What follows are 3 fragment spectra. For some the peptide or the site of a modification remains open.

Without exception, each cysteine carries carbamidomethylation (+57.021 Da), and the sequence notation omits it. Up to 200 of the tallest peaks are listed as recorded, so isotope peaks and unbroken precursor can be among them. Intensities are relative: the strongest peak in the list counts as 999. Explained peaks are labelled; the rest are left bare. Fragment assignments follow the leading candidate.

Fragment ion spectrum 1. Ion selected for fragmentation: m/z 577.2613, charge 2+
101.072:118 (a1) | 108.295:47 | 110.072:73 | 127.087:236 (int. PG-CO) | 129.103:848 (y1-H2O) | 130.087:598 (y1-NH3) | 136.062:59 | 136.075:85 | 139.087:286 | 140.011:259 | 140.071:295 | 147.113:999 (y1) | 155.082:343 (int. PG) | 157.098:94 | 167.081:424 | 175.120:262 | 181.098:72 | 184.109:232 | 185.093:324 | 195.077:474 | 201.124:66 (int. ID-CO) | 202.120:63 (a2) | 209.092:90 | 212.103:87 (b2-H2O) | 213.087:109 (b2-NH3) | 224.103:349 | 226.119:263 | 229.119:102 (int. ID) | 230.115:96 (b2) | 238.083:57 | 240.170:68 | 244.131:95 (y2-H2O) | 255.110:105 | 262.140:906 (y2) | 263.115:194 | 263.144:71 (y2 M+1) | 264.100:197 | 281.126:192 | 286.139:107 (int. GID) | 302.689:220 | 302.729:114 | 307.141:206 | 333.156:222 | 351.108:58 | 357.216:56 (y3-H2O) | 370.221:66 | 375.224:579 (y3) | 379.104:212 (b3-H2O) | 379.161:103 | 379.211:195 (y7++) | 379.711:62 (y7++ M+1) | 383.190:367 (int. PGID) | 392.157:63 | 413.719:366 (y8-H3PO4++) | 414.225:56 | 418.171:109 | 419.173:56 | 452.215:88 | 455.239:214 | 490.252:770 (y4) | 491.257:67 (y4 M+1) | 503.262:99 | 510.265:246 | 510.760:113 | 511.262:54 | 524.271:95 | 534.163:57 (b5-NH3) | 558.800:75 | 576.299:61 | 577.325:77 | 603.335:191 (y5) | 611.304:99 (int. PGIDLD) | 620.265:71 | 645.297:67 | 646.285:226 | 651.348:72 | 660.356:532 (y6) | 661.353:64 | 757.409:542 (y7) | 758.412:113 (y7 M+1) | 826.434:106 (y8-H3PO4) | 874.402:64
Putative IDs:
* QTS[Phospho]PGIDLDK (confident)
Mass error: +1.4 ppm
Share of listed intensity explained: 55%
Taxon: Neurospora crassa

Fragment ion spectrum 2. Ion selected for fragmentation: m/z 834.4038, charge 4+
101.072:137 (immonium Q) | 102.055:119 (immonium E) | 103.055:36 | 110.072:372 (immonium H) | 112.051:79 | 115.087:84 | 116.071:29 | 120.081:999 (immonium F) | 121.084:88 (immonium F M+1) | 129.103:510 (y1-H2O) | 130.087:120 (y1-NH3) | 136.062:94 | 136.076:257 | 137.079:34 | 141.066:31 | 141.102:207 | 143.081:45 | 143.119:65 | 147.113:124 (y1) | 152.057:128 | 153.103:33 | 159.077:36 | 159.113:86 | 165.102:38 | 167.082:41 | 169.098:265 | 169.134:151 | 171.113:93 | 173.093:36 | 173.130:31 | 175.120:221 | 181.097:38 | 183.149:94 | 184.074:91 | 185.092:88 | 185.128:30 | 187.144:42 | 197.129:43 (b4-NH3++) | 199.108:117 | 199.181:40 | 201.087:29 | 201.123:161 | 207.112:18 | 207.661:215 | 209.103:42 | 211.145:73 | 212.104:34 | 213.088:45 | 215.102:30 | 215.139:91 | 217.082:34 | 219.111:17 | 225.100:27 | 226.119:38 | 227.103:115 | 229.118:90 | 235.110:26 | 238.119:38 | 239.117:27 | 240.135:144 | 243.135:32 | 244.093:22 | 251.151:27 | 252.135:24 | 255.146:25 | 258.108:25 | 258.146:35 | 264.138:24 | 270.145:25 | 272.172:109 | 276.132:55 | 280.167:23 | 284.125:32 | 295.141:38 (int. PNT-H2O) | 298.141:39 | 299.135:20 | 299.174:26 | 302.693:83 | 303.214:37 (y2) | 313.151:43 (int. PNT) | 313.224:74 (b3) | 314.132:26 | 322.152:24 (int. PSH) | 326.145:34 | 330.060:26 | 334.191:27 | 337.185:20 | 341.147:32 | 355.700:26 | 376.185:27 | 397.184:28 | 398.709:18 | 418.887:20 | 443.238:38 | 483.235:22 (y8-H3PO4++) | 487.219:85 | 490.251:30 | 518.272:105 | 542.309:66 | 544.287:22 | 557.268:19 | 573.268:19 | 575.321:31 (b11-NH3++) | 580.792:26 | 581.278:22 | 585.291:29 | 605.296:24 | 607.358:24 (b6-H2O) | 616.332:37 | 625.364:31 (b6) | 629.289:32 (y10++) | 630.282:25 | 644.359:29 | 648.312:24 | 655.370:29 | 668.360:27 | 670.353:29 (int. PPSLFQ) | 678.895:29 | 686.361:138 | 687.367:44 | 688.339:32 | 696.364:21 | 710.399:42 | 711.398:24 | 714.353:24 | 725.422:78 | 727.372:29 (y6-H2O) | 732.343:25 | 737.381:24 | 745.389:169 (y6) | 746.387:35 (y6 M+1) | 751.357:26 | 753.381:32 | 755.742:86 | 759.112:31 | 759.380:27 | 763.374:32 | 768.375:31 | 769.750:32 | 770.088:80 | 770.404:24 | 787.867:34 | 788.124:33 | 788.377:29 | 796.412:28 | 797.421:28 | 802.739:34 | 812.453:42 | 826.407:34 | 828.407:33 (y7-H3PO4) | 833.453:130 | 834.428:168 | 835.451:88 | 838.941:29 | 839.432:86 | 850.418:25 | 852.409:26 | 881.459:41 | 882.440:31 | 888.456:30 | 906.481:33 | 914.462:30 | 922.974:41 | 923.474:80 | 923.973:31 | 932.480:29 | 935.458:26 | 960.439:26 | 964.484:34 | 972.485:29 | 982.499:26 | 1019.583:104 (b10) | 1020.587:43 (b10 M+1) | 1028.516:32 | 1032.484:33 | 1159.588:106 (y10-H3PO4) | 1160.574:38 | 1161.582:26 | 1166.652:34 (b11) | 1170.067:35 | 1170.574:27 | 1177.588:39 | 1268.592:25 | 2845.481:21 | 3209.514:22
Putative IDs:
* KLAPNTPPSLFQPAPSHIT[Phospho]PPHT[Phospho]PTEDRK (leaning)
* KLAPNTPPSLFQPAPS[Phospho]HITPPHT[Phospho]PTEDRK (doubtful)
* KLAPNTPPSLFQPAPS[Phospho]HIT[Phospho]PPHTPTEDRK (doubtful)
The peaks do not settle the modification site.
Taxon: Neurospora crassa

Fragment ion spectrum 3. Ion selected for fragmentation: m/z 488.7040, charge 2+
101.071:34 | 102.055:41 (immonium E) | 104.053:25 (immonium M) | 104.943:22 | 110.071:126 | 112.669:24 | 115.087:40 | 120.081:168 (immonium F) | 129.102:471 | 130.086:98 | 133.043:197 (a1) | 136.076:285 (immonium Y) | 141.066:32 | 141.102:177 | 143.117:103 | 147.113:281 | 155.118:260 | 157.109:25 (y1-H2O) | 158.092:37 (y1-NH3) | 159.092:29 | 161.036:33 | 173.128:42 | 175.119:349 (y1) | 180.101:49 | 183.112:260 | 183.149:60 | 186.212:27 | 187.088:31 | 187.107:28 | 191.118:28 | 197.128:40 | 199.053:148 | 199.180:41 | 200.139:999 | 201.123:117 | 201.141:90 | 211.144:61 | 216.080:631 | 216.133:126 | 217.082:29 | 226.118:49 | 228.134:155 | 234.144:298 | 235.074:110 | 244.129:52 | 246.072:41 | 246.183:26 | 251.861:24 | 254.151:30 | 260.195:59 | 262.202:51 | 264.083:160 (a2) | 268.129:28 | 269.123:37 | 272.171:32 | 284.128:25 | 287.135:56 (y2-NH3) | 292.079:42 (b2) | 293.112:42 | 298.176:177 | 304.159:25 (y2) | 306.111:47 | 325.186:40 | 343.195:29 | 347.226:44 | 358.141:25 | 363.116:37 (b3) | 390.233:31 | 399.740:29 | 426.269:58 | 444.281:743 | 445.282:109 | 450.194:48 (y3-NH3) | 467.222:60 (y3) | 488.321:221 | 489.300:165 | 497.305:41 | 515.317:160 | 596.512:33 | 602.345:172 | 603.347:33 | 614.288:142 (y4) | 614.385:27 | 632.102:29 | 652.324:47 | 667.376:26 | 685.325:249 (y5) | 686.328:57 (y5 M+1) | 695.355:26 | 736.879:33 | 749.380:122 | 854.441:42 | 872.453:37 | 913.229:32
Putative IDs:
* CMAFYER (confident)
Mass error: -0.8 ppm
Share of listed intensity explained: 20%
Taxon: Neurospora crassa

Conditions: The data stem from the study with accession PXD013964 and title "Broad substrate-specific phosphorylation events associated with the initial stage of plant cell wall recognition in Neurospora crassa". Sample: Neurospora crassa. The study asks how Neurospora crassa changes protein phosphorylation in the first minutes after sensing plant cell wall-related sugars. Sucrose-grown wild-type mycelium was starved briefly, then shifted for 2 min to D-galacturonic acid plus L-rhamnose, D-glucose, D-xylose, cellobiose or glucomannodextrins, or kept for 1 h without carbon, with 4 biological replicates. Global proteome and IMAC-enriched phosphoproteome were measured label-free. Proteins were proteolysed with trypsin. The mass spectrometer used for acquisition was Q Exactive.